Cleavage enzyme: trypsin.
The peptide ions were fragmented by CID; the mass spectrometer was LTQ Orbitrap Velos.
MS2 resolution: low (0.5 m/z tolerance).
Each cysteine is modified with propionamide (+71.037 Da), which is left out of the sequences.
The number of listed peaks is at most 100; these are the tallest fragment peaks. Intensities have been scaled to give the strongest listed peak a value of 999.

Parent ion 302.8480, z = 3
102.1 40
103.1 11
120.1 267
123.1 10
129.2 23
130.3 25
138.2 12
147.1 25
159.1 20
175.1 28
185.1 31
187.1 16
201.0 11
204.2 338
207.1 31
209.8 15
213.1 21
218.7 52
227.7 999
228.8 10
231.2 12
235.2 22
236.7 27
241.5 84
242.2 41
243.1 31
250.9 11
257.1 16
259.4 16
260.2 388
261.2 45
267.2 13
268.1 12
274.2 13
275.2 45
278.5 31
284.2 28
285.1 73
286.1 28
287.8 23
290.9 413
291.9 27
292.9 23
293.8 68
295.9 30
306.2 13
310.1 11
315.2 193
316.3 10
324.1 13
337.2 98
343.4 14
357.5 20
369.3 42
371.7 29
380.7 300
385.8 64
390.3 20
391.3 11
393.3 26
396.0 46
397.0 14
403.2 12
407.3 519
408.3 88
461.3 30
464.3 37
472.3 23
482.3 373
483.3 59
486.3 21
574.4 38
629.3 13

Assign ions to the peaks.
  147.1 y1
  260.2 y2
  407.3 y3
  204.2 y3^2+
  380.7 b6^2+
  241.5 b4-H2O^2+
  315.2 b5-H2O^2+
  102.1 a1
  120.1 imm F
  408.3 y3 iso1

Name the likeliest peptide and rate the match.
1. EKEIFIK | probable

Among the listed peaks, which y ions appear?
y1, y2 and y3.

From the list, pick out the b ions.
b6.

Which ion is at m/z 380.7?
You are looking at b6^2+ at m/z 380.7, which corresponds to the first 6 residues (EKEIFI), charge 2+.